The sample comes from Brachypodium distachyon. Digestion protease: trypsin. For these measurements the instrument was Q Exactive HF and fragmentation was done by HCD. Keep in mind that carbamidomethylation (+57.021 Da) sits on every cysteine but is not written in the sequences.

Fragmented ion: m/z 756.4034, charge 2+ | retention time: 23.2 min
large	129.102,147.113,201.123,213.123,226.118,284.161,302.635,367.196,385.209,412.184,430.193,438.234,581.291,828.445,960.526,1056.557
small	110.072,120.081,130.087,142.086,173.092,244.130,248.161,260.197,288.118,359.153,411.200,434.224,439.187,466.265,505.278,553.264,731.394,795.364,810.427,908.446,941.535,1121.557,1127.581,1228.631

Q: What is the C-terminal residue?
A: Lysine, K.

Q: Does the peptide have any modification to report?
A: No, none.

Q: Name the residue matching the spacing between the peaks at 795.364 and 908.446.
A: The interval measures 113.082 and matches leucine or isoleucine (L/I), residue mass 113.084.

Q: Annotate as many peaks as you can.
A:
y1	147.11
y2	260.20
y4	505.28
y8	960.53
b7	795.36
b8	908.45
b10	1121.56
y1-H2O	129.10
y1-NH3	130.09
H immonium	110.07

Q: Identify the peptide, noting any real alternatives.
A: VSDHIDQIVNMIK (99%)

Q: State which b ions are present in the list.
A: b7, b8 and b10.

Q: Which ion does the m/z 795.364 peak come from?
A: m/z 795.364 is assigned as b7, that is, the first 7 residues (VSDHIDQ), charge 1+.

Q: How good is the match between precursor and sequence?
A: The calculated value is m/z 756.3980, and the resulting error is +7.2 ppm.

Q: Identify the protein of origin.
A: cysteine--tRNA ligase (LOC100837019, A0A0Q3EY75), residues 182 to 194.